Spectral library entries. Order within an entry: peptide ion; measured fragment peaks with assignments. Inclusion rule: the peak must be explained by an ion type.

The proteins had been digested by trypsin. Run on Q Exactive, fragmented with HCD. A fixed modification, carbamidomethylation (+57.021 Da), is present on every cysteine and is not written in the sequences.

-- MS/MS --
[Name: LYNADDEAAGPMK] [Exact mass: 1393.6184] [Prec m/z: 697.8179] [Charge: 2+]
mass|Abund|assignment
102.056|5|Imm-E
104.053|5|Imm-M
129.103|20|y1-18
130.087|8|y1-17
136.076|100|Imm-Y
147.113|18|y1
155.082|5|int(GP)
158.093|7|int(NA-28)
186.088|5|int(NA)
226.119|7|int(AGP)
249.160|52|a2
277.155|14|b2
278.114|11|int(YN)
278.154|4|y2
375.206|14|y3
391.198|4|b3
432.228|32|y4
503.264|17|y5
574.303|13|y6
703.344|6|y7
818.373|11|y8
933.399|11|y9
1004.432|13|y10
1101.452|4|y11-17
1118.481|13|y11
Confidence: 0.99

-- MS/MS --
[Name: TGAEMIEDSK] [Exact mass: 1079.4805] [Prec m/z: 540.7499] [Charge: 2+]
mass|Abund|assignment
84.045|31|Imm-E-18
84.082|37|Imm-K-17
86.097|100|Imm-L/I
88.040|8|Imm-D
102.056|30|Imm-E
104.054|17|Imm-M
129.103|61|y1-18
130.087|31|y1-17
131.082|23|a2
141.066|19|b2-18
147.113|37|y1
159.077|78|b2
230.114|18|b3
234.145|37|y2
258.109|13|int(GAE)
349.172|13|y3
460.204|9|y4-18
478.214|16|y4
591.301|19|y5
722.339|20|y6
833.372|8|y7-18
851.381|10|y7
Confidence: 0.99

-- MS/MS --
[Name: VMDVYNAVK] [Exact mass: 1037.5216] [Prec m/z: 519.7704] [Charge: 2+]
mass|Abund|assignment
72.082|100|Imm-V
84.081|9|Imm-K-17
87.056|3|Imm-N
104.053|28|Imm-M
129.103|14|y1-18
130.087|8|y1-17
136.076|32|Imm-Y
147.113|18|y1
186.088|4|int(NA)
187.108|12|int(DV-28)
203.122|83|a2
215.103|5|int(DV)
219.080|4|int(MD-28)
231.116|10|b2
246.182|9|y2
247.075|9|int(MD)
263.140|3|int(VY)
278.114|20|int(YN)
285.156|6|int(NAV)
317.219|12|y3
346.144|14|b3
349.151|19|int(YNA)
377.183|4|int(VYN)
378.167|7|int(DVY)
414.235|5|y4-17
431.262|14|y4
448.220|5|int(VYNA)
492.210|8|int(DVYN)
577.300|2|y5-17
594.327|13|y5
693.395|10|y6
790.403|2|y7-18
808.421|23|y7
939.458|5|y8
Confidence: 0.99

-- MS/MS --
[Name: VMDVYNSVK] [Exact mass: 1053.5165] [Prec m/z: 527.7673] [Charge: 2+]
mass|Abund|assignment
84.081|7|Imm-K-17
87.056|4|Imm-N
104.053|24|Imm-M
129.102|10|y1-18
130.087|9|y1-17
136.076|23|Imm-Y
147.113|18|y1
203.122|100|a2
231.117|10|b2
246.182|7|y2
283.141|7|int(NSV-18)
301.152|5|int(NSV)
333.213|12|y3
346.143|14|b3
347.134|15|int(YNS-18)
365.146|9|int(YNS)
378.166|4|int(DVY)
447.257|12|y4
610.320|20|y5
709.389|12|y6
807.390|5|y7-17
824.414|29|y7
955.451|12|y8
Confidence: 0.99